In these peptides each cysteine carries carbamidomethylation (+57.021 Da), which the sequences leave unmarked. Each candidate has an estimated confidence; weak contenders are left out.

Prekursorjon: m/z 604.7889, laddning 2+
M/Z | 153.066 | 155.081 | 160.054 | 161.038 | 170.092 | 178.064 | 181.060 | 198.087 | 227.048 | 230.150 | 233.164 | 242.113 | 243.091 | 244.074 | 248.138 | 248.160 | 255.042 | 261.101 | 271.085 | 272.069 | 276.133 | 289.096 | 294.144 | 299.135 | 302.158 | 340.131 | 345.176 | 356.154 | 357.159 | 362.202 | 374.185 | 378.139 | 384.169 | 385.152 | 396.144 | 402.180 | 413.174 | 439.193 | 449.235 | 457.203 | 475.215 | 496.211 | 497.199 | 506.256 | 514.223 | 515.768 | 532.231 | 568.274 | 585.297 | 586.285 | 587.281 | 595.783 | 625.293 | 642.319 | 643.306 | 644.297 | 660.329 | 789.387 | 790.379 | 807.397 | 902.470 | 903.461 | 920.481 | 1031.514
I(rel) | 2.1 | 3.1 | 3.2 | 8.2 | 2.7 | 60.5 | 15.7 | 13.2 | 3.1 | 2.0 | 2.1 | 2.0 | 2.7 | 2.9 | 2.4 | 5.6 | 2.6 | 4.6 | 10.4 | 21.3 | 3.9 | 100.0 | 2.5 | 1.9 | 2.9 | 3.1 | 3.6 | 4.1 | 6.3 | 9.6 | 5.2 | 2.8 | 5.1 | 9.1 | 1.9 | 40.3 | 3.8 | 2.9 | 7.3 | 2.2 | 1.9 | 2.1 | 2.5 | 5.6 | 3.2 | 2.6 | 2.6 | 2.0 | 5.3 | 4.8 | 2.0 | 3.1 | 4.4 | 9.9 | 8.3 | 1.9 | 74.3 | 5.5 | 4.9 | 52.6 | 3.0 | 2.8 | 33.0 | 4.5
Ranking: {"CQLFGPGSNTK": "almost certain"}
Molecular formula: C51H81N15O17S
Theoretical neutral mass: 1207.5656 Da
Cleavages seen: 8 of 10
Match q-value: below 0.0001
Stretches of unproven order: C1-Q2, T10-K11
Matched peaks:
155.081: int GP
230.150: y2-H2O
242.113: int PGS
248.160: y2
261.101: a2
271.085: b2-H2O
272.069: b2-NH3
289.096: b2
299.135: int GPGS
302.158: y6++
345.176: y3-NH3
356.154: int PGSN
362.202: y3
374.185: a3
384.169: b3-H2O
385.152: b3-NH3
402.180: b3
449.235: y4
457.203: int PGSNT
506.256: y5
515.768: y10-H2O++
585.297: y6-H2O
586.285: y6-NH3
595.783: prec-H2O++
642.319: y7-H2O
643.306: y7-NH3
660.329: y7
789.387: y8-H2O
807.397: y8
902.470: y9-H2O
903.461: y9-NH3
920.481: y9
1031.514: y10-NH3

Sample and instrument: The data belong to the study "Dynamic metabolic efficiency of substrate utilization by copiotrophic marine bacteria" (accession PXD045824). Species listed for the study: Alteromonas macleodii and Ruegeria pomeroyi DSS-3. Sample details: strain: DSS-3; material: cells; medium: acetate. Protease used: trypsin. Recorded on Orbitrap Fusion.